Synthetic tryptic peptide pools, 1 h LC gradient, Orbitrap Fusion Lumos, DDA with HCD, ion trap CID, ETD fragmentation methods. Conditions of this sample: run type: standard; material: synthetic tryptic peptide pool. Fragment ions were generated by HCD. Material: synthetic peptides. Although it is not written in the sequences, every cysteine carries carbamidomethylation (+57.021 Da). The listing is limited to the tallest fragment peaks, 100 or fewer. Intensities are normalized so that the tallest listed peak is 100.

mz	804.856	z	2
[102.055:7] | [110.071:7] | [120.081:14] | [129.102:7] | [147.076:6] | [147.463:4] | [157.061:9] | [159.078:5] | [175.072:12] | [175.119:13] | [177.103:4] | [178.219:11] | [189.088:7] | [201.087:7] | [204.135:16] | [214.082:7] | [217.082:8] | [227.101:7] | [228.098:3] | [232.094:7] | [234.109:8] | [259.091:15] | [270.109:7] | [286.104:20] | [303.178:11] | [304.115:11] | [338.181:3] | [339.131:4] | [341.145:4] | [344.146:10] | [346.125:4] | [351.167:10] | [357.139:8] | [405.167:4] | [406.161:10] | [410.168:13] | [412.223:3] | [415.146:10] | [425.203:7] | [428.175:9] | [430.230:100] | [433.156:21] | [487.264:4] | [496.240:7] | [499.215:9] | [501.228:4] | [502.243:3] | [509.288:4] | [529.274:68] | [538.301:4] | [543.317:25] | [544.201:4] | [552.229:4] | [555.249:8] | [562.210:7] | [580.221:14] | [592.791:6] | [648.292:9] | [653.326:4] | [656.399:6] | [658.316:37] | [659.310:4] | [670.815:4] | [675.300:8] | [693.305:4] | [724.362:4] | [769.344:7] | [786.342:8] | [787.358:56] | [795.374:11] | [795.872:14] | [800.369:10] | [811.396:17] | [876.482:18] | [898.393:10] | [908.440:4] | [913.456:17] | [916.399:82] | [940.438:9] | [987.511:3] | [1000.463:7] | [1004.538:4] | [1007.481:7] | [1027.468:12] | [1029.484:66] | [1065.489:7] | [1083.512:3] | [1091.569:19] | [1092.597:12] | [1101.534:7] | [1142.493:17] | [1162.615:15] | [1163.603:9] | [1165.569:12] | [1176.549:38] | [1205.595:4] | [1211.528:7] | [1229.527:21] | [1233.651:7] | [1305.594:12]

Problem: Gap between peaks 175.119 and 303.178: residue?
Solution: The gap amounts to 128.059; the matching residue is glutamine (Q) at residue mass 128.059.

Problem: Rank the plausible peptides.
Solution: SSEEFLEEEPEQR
Probability correct: 99%

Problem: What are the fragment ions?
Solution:
y7	916.40
y4	529.27
y8	1029.48
y6	787.36
y9	1176.55
y5	658.32
b4	433.16
b3-H2O	286.10
EE internal	259.09
Imm-F	120.08
b5	580.22
y1	175.12
y10	1305.59
b2	175.07
y2	303.18
b3	304.12
EEF internal	406.16
y7-H2O	898.39
b4-H2O	415.15
b2-H2O	157.06
b6-H2O	675.30
SE internal	217.08
b5-H2O	562.21
Imm-E	102.06
y6-H2O	769.34
EP internal	227.10
SE-CO internal	189.09
a2	147.08
a5	552.23
SEE internal	346.13
b6	693.31
y5+i	659.31
a4	405.17

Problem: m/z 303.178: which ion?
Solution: m/z 303.178 is identified as y2, representing the last 2 residues (QR), charge 1+.

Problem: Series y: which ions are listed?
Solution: y1, y2, y4, y5, y6, y7, y8, y9 and y10.

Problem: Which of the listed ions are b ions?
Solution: b2, b3, b4, b5 and b6.